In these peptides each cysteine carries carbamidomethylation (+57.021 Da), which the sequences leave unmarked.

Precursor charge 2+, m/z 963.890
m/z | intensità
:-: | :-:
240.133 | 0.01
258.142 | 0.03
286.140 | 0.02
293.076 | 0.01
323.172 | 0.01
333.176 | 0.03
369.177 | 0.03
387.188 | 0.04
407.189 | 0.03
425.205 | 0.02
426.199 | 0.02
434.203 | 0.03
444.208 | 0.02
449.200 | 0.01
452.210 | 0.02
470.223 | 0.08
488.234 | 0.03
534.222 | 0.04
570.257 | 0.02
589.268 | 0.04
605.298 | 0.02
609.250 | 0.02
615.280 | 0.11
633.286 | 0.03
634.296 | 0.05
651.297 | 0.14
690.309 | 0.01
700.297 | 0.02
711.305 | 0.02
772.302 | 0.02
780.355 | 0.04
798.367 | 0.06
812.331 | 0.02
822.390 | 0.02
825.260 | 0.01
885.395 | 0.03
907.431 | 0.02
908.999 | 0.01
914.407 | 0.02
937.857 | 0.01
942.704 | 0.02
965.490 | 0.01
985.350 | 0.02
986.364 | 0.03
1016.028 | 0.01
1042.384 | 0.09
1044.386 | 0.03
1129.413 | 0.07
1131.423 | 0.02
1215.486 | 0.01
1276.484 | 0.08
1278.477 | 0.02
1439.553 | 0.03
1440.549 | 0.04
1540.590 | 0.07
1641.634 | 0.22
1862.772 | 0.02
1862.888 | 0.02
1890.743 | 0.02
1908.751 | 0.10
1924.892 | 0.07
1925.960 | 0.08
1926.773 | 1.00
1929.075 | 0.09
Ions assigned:
| m/z | ion |
|---|---|
| 258.14 | a3 |
| 286.14 | b3 |
| 333.18 | y3 |
| 369.18 | b4-H2O |
| 387.19 | b4 |
| 444.21 | y4-H2O |
| 470.22 | b5-H2O |
| 488.23 | b5 |
| 609.25 | y5 |
| 633.29 | b6-H2O |
| 651.30 | b6 |
| 780.36 | b7-H2O |
| 798.37 | b7 |
| 885.40 | b8 |
| 985.35 | y8 |
| 1042.38 | y9 |
| 1129.41 | y10 |
| 1276.48 | y11 |
| 1439.55 | y12 |
| 1440.55 | y12 13C |
| 1540.59 | y13 |
| 1641.63 | y14 |
| 1926.77 | prec |
Suggested sequence: EGVTTYFSGDCTM[Oxidation]EDAK - confident, 99%
PTMs: oxidation on M13
Chemical formula: C79H119N19O33S2
Theoretical neutral mass: 1925.7659 Da
Share of listed intensity explained: 65%
Bond coverage: 9 of 16
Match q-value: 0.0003
Neutral mass: 1925.765 Da

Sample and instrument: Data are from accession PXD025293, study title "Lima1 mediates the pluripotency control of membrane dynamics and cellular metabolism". Source species: Mus musculus. Sample conditions: treatment: proximity-dependent biotinylation of Lima1 interactors; extract: anti-biotin antibody enrichment of biotinylated peptides. The enzyme used for digestion was trypsin. Spectrometer: timsTOF Pro. Charge deconvolution was applied to those fragments whose charge was readable.